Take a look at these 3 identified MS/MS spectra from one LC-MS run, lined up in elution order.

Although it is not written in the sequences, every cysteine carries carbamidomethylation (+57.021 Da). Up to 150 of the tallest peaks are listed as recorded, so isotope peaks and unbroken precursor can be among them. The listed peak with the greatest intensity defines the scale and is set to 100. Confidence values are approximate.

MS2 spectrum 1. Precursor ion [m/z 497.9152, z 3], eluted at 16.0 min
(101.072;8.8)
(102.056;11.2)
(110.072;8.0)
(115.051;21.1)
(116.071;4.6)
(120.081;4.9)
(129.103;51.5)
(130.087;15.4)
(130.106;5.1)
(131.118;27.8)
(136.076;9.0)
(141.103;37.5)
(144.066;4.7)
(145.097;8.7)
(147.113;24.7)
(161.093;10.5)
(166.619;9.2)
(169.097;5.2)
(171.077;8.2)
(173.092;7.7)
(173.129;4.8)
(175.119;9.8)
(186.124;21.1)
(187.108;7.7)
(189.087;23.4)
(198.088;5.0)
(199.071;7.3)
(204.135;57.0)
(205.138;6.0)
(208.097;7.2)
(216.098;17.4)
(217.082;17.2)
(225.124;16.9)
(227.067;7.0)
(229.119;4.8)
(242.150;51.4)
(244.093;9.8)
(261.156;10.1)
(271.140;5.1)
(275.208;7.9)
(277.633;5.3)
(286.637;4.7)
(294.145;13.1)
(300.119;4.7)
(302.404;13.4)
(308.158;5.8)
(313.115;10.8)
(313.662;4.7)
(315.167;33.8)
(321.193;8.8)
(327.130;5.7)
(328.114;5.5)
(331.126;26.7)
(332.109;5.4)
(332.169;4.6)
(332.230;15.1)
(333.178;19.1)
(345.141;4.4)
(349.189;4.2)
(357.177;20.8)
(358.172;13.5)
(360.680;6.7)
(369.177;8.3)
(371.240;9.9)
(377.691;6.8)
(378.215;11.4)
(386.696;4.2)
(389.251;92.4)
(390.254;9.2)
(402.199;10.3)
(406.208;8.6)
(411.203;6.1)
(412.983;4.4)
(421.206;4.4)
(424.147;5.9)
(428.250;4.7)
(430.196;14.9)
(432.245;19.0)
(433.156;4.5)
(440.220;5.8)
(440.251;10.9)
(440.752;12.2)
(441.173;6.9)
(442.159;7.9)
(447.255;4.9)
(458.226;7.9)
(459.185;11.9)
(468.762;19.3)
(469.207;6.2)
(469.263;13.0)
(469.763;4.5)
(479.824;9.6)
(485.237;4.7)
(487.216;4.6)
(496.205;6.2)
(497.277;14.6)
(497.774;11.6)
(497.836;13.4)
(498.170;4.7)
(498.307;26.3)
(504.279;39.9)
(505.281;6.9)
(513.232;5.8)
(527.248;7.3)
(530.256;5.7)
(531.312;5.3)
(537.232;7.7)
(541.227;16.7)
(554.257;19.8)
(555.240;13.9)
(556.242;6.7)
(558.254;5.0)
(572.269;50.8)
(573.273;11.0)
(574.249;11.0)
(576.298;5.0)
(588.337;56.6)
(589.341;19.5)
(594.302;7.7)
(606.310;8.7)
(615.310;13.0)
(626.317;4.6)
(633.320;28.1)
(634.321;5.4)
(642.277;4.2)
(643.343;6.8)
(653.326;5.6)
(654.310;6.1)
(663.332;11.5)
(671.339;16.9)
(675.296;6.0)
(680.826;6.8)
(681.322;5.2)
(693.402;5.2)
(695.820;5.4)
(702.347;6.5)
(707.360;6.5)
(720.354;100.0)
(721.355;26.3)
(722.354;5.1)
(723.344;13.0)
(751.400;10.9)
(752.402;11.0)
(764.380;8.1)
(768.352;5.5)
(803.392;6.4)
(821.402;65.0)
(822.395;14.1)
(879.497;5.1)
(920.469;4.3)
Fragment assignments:
y1: 147.113
y2: 389.251
y3: 504.279
y4: 633.320
y5: 720.354
y5++: 360.680
y6: 821.402
y6++: 411.203
y7: 920.469
b2: 242.150
b3: 357.177
b4: 458.226
b5: 572.269
b6: 671.339
y1-H2O: 129.103
y1-NH3: 130.087
y2-H2O: 371.240
y4-H2O: 615.310
y4-H2O++: 308.158
y5-H2O: 702.347
y6-H2O: 803.392
y6-H2O++: 402.199
y11-H2O++: 680.826
b2-NH3: 225.124
b4-H2O: 440.220
b5-H2O: 554.257
b5-NH3: 555.240
b6-H2O: 653.326
b6-NH3: 654.310
a6: 643.343
internal-DTN-H2O: 313.115
internal-TNV: 315.167
internal-QDT-H2O: 327.130
internal-DTN: 331.126
internal-SED: 332.109
internal-QDT: 345.141
internal-DTNV: 430.196
internal-TSED: 433.156
internal-QDTN: 459.185
internal-EDK(+114.04)-H2O: 469.207
internal-EDK(+114.04): 487.216
internal-SEDK(+114.04): 574.249
Q immonium: 101.072
E immonium: 102.056
y1-H2O iso1: 130.106
y2 iso1: 390.254
y3 iso1: 505.281
b5-NH3 iso1: 556.242
b5 iso1: 573.273
y4 iso1: 634.321
y11-H2O++ iso1: 681.322
y5 iso1: 721.355
y5 iso2: 722.354
Shortlist:
#1 IQDTNVTSEDK(+114.04)K | 0.99
Monoisotopic mass: 1490.7213 Da
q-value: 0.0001
Source protein: HAUS augmin-like complex subunit 4 (HAUS4, Q9H6D7)
Observed mass: 1490.724 Da

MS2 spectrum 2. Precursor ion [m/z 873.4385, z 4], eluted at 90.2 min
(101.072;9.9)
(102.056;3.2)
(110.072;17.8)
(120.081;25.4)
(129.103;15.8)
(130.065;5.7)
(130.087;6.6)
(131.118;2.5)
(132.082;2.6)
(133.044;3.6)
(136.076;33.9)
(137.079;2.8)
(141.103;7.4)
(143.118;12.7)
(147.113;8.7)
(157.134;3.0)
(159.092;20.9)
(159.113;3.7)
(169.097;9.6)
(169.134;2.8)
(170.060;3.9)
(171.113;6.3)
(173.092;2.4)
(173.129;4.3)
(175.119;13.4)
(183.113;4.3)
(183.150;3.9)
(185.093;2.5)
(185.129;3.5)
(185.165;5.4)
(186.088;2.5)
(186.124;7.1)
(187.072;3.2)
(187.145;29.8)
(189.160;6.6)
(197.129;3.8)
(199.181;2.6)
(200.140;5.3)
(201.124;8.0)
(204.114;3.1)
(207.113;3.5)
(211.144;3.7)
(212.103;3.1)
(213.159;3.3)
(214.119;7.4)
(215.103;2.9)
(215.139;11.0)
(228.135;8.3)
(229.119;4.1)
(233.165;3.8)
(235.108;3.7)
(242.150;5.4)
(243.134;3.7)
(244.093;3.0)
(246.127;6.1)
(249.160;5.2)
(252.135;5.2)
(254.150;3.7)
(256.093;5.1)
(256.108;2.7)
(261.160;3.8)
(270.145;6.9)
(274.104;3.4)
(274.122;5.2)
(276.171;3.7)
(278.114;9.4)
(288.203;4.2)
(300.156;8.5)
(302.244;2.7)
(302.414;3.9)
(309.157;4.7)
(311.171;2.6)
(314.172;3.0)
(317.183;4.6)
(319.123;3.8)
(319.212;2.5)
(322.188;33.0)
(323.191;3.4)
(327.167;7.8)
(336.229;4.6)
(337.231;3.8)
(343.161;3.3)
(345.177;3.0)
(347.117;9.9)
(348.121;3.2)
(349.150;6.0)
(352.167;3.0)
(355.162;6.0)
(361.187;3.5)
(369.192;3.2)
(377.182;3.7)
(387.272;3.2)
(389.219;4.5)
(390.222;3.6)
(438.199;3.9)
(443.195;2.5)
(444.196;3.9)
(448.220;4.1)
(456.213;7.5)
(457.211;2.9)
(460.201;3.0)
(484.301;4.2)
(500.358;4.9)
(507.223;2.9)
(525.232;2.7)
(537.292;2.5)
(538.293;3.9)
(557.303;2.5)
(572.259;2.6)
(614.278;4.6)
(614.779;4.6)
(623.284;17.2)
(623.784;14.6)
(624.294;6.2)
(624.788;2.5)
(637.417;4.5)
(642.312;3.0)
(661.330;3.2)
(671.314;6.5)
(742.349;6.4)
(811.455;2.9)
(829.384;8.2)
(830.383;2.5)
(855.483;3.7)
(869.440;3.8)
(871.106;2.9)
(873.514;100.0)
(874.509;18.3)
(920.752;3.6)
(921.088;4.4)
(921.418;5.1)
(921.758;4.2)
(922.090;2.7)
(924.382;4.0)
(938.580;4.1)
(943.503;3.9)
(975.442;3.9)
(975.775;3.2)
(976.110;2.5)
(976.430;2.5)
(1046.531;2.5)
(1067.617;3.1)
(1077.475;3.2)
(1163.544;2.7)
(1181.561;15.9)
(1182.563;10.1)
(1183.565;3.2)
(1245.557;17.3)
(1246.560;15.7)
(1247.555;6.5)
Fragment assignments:
y1: 175.119
y2: 322.188
y5: 671.314
y6: 742.349
y7: 829.384
y8: 976.430
y9: 1077.475
y11: 1245.557
y11++: 623.284
b2: 187.072
b3: 274.104
y11-CH4SO: 1181.561
y11-H2O++: 614.278
b3-H2O: 256.093
b4-H2O: 355.162
b5-H2O: 456.213
b7-H2O: 642.312
b9-H2O: 869.440
a1: 102.056
internal-GGV: 214.119
internal-GVA: 228.135
internal-EGG: 244.093
internal-PAT-H2O: 252.135
internal-PAT: 270.145
internal-LEG: 300.156
internal-EGGV: 343.161
internal-GSVT: 345.177
internal-AYN: 349.150
internal-YNV: 377.182
internal-VAYN: 448.220
F immonium: 120.081
Y immonium: 136.076
Y immonium iso1: 137.079
y2 iso1: 323.191
y11-H2O++ iso1: 614.779
y11++ iso1: 623.784
y7 iso1: 830.383
y11-CH4SO iso1: 1182.563
y11-CH4SO iso2: 1183.565
y11 iso1: 1246.560
y11 iso2: 1247.555
Shortlist:
#1 EGSVTSVNLTK(+114.04)LEGGVAYNVIPATM(+15.99)SASFDFR | 0.90
Monoisotopic mass: 3489.7086 Da
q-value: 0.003
Source protein: Aminoacylase-1 (ACY1, Q03154)
Observed mass: 3489.725 Da

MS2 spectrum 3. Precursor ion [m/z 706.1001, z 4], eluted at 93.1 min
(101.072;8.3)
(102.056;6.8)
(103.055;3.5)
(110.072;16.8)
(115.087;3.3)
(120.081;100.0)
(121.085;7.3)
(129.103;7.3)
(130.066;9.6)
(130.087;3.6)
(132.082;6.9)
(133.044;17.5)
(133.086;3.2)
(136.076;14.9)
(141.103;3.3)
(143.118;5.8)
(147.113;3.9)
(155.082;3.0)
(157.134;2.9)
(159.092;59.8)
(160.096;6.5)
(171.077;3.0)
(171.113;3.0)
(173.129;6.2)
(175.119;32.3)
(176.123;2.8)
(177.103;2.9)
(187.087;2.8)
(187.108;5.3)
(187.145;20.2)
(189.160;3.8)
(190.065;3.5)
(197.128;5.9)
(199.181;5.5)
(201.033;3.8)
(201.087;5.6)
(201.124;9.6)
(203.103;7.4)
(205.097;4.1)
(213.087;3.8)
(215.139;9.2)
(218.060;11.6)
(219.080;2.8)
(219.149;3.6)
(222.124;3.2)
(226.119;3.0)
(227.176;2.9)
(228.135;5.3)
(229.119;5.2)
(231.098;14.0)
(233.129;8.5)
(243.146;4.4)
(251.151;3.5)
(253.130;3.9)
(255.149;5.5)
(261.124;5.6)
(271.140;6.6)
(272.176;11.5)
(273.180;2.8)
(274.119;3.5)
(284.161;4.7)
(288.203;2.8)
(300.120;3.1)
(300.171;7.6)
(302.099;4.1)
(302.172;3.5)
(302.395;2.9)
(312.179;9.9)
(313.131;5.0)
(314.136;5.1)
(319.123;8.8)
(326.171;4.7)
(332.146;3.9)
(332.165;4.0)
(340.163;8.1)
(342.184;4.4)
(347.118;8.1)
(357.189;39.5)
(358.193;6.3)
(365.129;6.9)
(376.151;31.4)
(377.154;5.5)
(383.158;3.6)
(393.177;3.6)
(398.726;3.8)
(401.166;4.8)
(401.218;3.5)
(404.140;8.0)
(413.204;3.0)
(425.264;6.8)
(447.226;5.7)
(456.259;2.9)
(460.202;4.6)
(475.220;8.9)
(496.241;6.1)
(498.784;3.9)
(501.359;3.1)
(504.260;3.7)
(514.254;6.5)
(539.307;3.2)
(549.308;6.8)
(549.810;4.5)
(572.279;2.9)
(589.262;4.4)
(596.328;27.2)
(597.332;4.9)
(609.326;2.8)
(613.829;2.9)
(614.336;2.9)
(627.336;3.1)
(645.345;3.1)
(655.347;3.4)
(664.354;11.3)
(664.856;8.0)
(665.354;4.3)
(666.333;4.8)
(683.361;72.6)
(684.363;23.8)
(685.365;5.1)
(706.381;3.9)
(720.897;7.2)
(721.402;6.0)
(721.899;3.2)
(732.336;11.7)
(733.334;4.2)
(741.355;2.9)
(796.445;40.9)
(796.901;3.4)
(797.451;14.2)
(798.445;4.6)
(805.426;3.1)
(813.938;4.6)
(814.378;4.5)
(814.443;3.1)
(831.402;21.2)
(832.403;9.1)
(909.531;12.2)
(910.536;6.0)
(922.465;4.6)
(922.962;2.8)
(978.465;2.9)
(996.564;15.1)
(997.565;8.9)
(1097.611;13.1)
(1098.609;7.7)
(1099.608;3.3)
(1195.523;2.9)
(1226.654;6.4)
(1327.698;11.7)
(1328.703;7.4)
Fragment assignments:
y1: 175.119
y2: 312.179
y3: 425.264
y4: 539.307
y5: 596.328
y6: 683.361
y6++: 342.184
y7: 796.445
y7++: 398.726
y8: 909.531
y9: 996.564
y9++: 498.784
y10: 1097.611
y10++: 549.308
y11: 1226.654
y11++: 613.829
y12: 1327.698
y12++: 664.354
y13++: 720.897
y14++: 813.938
y16++: 922.465
b2: 357.189
b5: 732.336
b6: 831.402
b7: 978.465
b9: 1195.523
y6-NH3: 666.333
y12-H2O++: 655.347
y14-NH3++: 805.426
b2-NH3: 340.163
b6-NH3: 814.378
b9-H2O++: 589.262
internal-SL-CO: 173.129
internal-FG-CO: 177.103
internal-LT-CO: 187.145
internal-GC-CO: 190.065
internal-LT-H2O: 197.128
internal-LI-CO: 199.181
internal-SL: 201.124
internal-TE-CO: 203.103
internal-FG: 205.097
internal-TE-H2O: 213.087
internal-LT: 215.139
internal-GC: 218.060
internal-LI: 227.176
internal-NL: 228.135
internal-TE: 231.098
internal-PY-CO: 233.129
internal-LH: 251.151
internal-PY: 261.124
internal-WL-CO: 272.176
internal-TSL-H2O: 284.161
internal-WL: 300.171
internal-TSL: 302.172
internal-TET-H2O: 314.136
internal-CW-CO: 319.123
internal-TET: 332.146
internal-CW: 347.118
internal-FGC: 365.129
internal-PYD: 376.151
internal-WLT: 401.218
internal-GCW: 404.140
internal-CWL: 460.202
internal-PYDV: 475.220
E immonium: 102.056
H immonium: 110.072
F immonium: 120.081
C(cam) immonium: 133.044
Y immonium: 136.076
W immonium: 159.092
F immonium iso1: 121.085
W immonium iso1: 160.096
y1 iso1: 176.123
internal-WL-CO iso1: 273.180
b2 iso1: 358.193
internal-PYD iso1: 377.154
y10++ iso1: 549.810
y5 iso1: 597.332
y11++ iso1: 614.336
y12++ iso1: 664.856
y12++ iso2: 665.354
y6 iso1: 684.363
y6 iso2: 685.365
y13++ iso1: 721.402
y13++ iso2: 721.899
b5 iso1: 733.334
y7 iso1: 797.451
y14++ iso1: 814.443
b6 iso1: 832.403
y8 iso1: 910.536
y16++ iso1: 922.962
y9 iso1: 997.565
y10 iso1: 1098.609
y10 iso2: 1099.608
y12 iso1: 1328.703
Shortlist:
#1 NK(+114.04)PYDVFGCWLTETSLISGNLHR | 0.99
Monoisotopic mass: 2820.3653 Da
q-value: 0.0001
Source protein: F-box/WD repeat-containing protein 5 (FBXW5, Q969U6)
Observed mass: 2820.371 Da

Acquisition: The sample is from Homo sapiens. Recorded for this sample: strain: U2OS; material: cells; treatment: MG132 (proteasome inhibitor); dose: 10 µM; time: 4 h; medium: DMEM with 10% fetal bovine serum; extract: diGly (K-ε-GG) antibody enrichment; fraction: pool P2. The proteins had been digested by trypsin. Acquisition: HCD on Q Exactive.